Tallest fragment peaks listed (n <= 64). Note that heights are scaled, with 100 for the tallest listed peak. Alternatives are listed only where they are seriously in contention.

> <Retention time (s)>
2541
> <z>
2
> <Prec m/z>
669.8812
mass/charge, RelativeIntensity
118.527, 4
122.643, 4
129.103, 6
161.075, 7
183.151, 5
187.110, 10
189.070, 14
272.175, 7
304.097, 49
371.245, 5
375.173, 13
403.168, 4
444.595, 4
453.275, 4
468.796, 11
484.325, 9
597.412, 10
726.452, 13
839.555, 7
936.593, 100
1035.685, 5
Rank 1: GMDVPLELIVPR
Certainty: 0.99
Close rivals: none
Modifications: none
Monoisotopic mass: 1337.7377 Da
Precursor mass error: +7.6 ppm
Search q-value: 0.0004
Protein: DRTGG domain-containing protein (SAMN02745219_01242, A0A1M6EMC6)
Position in protein: 60-71
Precursor neutral mass: 1337.748 Da
Stretches of unproven order: G1-M2, P11-R12
Identified fragments: 161.075 is a2, 189.070 is b2, 272.175 is y2, 304.097 is b3, 371.245 is y3, 375.173 is a4, 403.168 is b4, 453.275 is int PLEL, 468.796 is y8++, 484.325 is y4, 597.412 is y5, 726.452 is y6, 839.555 is y7, 936.593 is y8

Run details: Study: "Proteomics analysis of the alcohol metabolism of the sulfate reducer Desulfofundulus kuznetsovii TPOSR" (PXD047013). Species sampled: Desulfofundulus sp. TPOSR. Sample conditions: strain: TPOSR (DSM 110707); genome: GCF_011393055.1; material: cells; time: mid-exponential phase. Protease: trypsin. Tandem mass spectra were obtained on Orbitrap Exploris 480 by means of HCD fragmentation.